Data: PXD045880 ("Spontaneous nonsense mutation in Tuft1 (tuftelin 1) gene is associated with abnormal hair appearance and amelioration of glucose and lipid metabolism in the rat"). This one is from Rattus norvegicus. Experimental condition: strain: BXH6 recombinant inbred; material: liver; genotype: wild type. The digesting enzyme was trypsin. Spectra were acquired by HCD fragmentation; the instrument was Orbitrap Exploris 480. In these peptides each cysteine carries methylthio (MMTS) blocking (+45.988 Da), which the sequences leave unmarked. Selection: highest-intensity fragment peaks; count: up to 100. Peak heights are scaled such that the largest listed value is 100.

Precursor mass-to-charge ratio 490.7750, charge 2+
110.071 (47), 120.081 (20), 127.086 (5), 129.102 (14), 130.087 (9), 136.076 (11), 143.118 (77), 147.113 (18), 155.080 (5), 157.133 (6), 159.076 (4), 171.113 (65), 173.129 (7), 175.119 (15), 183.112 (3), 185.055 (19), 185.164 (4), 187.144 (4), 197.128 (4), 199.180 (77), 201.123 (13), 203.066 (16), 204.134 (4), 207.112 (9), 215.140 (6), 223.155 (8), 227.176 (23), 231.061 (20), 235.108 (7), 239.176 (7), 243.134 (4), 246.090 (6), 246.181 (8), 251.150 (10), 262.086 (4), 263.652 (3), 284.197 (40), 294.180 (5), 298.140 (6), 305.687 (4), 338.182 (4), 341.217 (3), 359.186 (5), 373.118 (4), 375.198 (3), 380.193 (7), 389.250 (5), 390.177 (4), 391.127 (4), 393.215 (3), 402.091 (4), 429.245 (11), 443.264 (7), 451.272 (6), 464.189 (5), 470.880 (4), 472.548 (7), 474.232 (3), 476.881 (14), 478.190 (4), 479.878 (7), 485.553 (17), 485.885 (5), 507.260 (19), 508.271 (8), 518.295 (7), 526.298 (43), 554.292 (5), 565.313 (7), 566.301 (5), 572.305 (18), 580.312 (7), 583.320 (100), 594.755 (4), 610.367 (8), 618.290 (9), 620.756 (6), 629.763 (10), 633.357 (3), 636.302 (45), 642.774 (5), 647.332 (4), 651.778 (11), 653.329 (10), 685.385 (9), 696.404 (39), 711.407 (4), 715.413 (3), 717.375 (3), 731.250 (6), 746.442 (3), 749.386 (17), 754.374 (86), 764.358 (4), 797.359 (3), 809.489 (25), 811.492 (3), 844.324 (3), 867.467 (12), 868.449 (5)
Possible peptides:
  IITSDLYR (very strong, 99%)
Mass error: +1.6 ppm; Intensity explained: 22%; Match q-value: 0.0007; Measured neutral mass: 979.535 Da
Explained peaks: 136.076: immonium Y; 175.119: y1; 199.180: a2; 227.176: b2; 338.182: y2; 451.272: y3; 566.301: y4; 636.302: y5-17; 653.329: y5; 754.374: y6; 867.467: y7
Likely also present: AVLLGPPGAGK, charge 2, m/z 490.30; its peaks: 147.113: y1; 171.113: b2; 204.134: y2; 284.197: b3; 429.245: y5; 526.298: y6; 583.320: y7; 696.404: y8; 809.489: y9